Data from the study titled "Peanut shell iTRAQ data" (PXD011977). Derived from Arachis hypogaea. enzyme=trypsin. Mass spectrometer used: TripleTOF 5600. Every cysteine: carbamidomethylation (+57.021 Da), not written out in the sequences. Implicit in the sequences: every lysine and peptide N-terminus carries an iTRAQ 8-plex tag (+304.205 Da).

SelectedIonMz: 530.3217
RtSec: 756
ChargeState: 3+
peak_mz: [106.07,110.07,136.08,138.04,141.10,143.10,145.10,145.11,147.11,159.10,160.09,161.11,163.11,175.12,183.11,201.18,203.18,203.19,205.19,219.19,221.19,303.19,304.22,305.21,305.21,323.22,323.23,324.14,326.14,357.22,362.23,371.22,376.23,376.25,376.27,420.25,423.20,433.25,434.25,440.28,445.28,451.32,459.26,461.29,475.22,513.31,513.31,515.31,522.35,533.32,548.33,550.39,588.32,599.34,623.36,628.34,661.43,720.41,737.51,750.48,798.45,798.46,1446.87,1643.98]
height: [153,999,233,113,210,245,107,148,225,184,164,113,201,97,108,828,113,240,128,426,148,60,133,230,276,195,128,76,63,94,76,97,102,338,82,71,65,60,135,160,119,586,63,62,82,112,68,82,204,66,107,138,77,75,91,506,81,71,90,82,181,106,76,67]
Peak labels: 110.07 immonium H; 451.32 y1; 628.34 b3; 376.25 b1; 798.45 b5; 550.39 y2; 371.22 b4^2; 661.43 y3-NH3; 513.31 b2
Proposed peptides:
#1 AHDLGLQVK (prob. 0.99)
Elemental formula: C57[13C]14H121N19[15N]2O19
Precursor mass error: -7.9 ppm
Intensity explained: 28%
Bonds covered: 7 of 8
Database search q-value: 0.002
Order not shown by the fragments: L6-Q7